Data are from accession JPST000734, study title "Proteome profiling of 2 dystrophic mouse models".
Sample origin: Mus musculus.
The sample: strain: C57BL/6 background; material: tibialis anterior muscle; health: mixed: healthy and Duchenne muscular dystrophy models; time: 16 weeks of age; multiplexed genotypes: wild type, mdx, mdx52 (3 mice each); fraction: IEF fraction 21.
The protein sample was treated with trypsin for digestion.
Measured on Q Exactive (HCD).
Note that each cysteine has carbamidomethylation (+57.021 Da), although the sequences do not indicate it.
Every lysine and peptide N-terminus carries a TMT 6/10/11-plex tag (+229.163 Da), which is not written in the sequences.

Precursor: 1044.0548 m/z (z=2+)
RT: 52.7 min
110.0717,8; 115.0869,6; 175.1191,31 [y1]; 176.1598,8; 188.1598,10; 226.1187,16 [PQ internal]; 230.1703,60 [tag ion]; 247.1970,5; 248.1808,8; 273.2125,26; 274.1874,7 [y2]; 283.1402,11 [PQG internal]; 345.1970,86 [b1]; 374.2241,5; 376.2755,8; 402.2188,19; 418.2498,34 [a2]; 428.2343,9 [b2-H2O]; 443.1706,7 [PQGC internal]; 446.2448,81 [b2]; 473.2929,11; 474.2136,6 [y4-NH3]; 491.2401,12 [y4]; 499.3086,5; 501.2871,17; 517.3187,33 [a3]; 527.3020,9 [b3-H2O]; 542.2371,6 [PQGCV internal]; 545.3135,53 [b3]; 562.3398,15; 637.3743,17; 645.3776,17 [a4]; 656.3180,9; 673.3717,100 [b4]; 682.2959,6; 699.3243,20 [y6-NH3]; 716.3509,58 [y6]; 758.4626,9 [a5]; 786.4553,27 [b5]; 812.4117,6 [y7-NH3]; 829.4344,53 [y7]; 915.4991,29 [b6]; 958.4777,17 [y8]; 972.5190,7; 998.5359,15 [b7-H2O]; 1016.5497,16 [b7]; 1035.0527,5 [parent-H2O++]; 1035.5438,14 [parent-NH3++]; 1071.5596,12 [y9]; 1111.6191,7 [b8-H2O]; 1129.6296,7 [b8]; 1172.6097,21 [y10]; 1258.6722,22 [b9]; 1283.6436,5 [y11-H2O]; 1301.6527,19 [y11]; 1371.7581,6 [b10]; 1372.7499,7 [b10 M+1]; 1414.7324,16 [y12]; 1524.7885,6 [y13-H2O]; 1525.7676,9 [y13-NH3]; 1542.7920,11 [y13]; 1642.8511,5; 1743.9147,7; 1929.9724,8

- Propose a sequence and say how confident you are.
  DTVQLETLELPQGCVR (confident)

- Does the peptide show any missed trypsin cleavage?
  The peptide contains none.

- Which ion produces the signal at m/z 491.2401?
  That peak, m/z 491.2401, is y4: the last 4 residues (GCVR), charge 1+.